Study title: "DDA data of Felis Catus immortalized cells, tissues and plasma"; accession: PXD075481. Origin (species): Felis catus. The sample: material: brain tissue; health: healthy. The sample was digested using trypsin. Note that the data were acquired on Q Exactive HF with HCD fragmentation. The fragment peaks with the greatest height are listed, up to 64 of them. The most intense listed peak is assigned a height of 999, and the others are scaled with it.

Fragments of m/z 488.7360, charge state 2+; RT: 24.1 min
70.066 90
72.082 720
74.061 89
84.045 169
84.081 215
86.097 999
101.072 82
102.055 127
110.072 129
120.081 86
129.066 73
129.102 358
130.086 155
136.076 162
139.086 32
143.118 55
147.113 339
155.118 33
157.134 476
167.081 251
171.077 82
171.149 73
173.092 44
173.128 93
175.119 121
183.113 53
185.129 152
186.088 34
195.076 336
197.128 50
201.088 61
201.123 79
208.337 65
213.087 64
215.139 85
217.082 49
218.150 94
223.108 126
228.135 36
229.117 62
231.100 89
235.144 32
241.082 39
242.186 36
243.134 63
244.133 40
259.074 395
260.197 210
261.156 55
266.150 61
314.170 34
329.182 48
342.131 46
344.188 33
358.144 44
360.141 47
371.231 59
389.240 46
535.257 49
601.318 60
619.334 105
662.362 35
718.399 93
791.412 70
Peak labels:
y_1 +K: 147.11
y_2 +L: 260.20
y_3 +E: 389.24
y_5 +ET: 619.33
y_6 +V: 718.40
b_2 +[Gln->pyro-Glu]-QM[Oxidation]: 259.07
b_3 +V: 358.14
y_1-H2O: 129.10
y_1-NH3: 130.09
y_2-H2O: 242.19
y_3-H2O: 371.23
y_5-H2O: 601.32
b_2-CH4SO: 195.08
a_1: 84.05
internal-VE-CO: 201.12
internal-ET-H2O: 213.09
internal-EL-CO: 215.14
internal-VE: 229.12
internal-ET: 231.10
internal-EL: 243.13
internal-ETE-H2O: 342.13
internal-ETE: 360.14
Imm-V: 72.08
Imm-T: 74.06
Imm-K-NH3: 84.08
Imm-L/I: 86.10
Imm-Q: 101.07
Imm-E: 102.06
Interpretation: [Gln->pyro-Glu]-QM[Oxidation]VETELK - 99%
PTMs: cyclisation to pyroglutamate on the N-terminus and oxidation on M2
Elemental formula: C41H69N9O16S
Species: Felis catus
Measured neutral mass: 975.457 Da
Residues whose order the peaks leave open: Q1-M2, E4-T5